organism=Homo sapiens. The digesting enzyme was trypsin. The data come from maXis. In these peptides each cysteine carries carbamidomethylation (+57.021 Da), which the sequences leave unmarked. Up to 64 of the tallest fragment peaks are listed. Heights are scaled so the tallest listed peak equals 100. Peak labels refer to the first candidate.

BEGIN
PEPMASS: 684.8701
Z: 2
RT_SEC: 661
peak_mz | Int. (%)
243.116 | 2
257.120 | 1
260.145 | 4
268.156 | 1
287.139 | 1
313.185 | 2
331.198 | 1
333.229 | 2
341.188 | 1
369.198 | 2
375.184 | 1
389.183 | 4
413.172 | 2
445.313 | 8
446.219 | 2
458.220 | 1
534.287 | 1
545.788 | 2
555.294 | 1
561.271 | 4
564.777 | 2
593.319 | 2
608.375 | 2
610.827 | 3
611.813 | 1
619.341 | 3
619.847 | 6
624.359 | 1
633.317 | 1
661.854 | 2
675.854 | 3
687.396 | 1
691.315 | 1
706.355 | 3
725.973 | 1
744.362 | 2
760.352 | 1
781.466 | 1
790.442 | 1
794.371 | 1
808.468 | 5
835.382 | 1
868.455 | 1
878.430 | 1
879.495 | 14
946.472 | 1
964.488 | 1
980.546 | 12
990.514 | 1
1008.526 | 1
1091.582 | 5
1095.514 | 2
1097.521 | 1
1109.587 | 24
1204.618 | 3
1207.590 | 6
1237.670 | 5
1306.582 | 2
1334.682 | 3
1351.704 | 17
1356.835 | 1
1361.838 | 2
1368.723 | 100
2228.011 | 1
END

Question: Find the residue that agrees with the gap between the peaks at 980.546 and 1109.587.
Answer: The gap comes to 129.041. The residue that fits is glutamate (E), residue mass 129.043.

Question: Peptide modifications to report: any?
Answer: No, none to report.

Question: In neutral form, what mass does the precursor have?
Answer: 1367.726 Da, from (m/z − 1.00728) × 2.

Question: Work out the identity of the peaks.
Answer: 445.313 is y4+, 608.375 is y5+, 808.468 is y7+, 879.495 is y8+, 980.546 is y9+, 1109.587 is y10+, 555.294 is y10++, 1237.670 is y11+, 619.341 is y11++, 260.145 is b2+, 389.183 is b3+, 561.271 is b5+, 611.813 is b11++, 790.442 is y7-H2O+, 1091.582 is y10-H2O+, 610.827 is y11-NH3++, 243.116 is b2-NH3+, 1204.618 is b11-H2O+, 675.854 is p-H2O++, 1368.723 is p+

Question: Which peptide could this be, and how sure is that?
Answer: MKETAEAYLGKK
Reliability: 90%

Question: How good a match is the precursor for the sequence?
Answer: Calculated m/z: 684.8632; error: +10.0 ppm.